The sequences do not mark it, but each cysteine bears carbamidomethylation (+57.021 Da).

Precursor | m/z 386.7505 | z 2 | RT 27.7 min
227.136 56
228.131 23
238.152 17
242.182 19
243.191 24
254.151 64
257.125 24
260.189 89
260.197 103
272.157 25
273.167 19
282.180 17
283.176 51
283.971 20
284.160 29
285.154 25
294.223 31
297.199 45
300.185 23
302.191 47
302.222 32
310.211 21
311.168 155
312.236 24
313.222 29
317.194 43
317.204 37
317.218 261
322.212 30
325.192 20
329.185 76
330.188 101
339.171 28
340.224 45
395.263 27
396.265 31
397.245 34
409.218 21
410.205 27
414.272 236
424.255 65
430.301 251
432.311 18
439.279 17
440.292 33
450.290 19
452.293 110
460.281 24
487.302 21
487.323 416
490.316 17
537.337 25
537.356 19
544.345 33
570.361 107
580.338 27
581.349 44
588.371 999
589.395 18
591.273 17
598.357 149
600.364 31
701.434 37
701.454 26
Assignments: y2 +LK 260.20, y3 +G 317.22, y4 +L 430.30, y5 +G 487.32, y6 +T 588.37, y7 +L 701.45, y6-H2O 570.36
Candidate peptides:
1. ALTGLGLK, secure, 99%
PTMs: none
Elemental formula: C35H65N9O10
Calculated monoisotopic mass: 771.4854 Da
Mass error: +1.3 ppm
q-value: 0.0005
From protein: Large ribosomal subunit protein bL12 (rplL, P0A470)
Organism: Brucella abortus
Neutral mass: 771.486 Da
Order taken from the database: L7-K8

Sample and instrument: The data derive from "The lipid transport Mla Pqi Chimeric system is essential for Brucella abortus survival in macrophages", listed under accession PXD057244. Sampled organism(s): Brucella abortus. Conditions of this sample: material: cell lysate; extract: Strep-tag affinity pull-down of MpcA (MagStrep XT beads). Cleaved with trypsin. Which instrument? timsTOF Pro.